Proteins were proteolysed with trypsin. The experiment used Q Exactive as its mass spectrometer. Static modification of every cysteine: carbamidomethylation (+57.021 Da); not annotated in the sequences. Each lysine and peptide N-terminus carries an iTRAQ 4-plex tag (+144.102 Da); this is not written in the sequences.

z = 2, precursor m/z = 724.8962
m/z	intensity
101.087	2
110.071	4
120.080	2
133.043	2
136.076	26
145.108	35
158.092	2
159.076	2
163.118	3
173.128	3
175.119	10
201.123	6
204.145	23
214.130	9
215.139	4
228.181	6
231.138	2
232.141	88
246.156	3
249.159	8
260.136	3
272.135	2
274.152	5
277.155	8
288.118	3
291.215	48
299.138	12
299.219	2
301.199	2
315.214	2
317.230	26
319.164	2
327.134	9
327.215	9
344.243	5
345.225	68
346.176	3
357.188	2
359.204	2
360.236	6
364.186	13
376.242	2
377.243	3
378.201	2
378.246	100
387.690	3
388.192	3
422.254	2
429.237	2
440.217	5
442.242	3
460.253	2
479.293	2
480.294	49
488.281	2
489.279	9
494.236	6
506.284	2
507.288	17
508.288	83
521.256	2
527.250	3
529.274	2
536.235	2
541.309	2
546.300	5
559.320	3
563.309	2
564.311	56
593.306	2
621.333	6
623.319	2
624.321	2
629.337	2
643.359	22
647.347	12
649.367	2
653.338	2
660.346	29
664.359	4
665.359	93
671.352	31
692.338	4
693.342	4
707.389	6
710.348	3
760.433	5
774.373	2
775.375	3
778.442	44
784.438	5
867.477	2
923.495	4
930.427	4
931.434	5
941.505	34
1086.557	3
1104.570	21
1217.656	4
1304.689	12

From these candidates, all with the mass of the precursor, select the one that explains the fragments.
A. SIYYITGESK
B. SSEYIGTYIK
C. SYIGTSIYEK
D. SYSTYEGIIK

Option A: SIYYITGESK.

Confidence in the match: confident
Labelled peaks: 136.08 = imm(Y) | 145.11 = intact tag | 159.08 = int. TG | 204.15 = a1 | 215.14 = int. IT | 232.14 = b1 | 249.16 = int. IY-CO | 277.16 = int. IY | 288.12 = int. TGE | 291.22 = y1 | 299.14 = int. YY-CO | 317.23 = a2 | 327.13 = int. YY | 327.22 = b2-H2O | 345.23 = b2 | 360.24 = y2-H2O | 378.20 = int. YIT | 378.25 = y2 | 440.22 = int. IYY | 480.29 = a3 | 489.28 = y3-H2O | 507.29 = y3 | 508.29 = b3 | 546.30 = y4-H2O | 564.31 = y4 | 643.36 = a4 | 647.35 = y5-H2O | 653.34 = b4-H2O | 665.36 = y5 | 671.35 = b4 | 760.43 = y6-H2O | 778.44 = y6 | 784.44 = b5 | 867.48 = b6-H2O | 923.50 = y7-H2O | 941.51 = y7 | 1086.56 = y8-H2O | 1104.57 = y8 | 1217.66 = y9